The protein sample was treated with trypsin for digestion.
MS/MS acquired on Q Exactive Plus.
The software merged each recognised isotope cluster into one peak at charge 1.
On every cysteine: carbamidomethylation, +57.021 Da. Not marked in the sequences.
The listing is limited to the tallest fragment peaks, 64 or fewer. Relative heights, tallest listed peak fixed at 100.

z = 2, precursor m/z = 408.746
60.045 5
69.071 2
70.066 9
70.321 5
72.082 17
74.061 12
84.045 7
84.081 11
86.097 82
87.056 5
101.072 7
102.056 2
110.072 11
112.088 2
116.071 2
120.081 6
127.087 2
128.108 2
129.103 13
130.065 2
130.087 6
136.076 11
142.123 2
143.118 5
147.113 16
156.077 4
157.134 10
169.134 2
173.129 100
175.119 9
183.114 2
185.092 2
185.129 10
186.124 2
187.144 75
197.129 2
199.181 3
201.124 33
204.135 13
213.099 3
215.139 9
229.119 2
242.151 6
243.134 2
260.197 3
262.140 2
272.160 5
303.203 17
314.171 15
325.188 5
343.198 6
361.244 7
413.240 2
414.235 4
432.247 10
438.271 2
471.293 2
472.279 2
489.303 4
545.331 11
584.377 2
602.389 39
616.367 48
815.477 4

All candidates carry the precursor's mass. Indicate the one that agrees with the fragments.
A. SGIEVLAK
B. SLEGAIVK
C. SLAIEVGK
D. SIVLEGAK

Option C, SLAIEVGK.

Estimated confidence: very high
Interpreted peaks: y1 at 147.113, y2 at 204.135, y3 at 303.203, y4 at 432.247, y5 at 545.331, y6 at 616.367, b2 at 201.124, b3 at 272.160, y1-H2O at 129.103, y1-NH3 at 130.087, y2-H2O at 186.124, y4-H2O at 414.235, b2-H2O at 183.114, a1 at 60.045, a2 at 173.129, int LA-CO at 157.134, int LA at 185.129, int IE-CO at 215.139, int EV at 229.119, int IE at 243.134, int AIE at 314.171, int AIEV at 413.240, imm V at 72.082, imm E-H2O at 84.045, imm K-NH3 at 84.081, imm L/I at 86.097, imm E at 102.056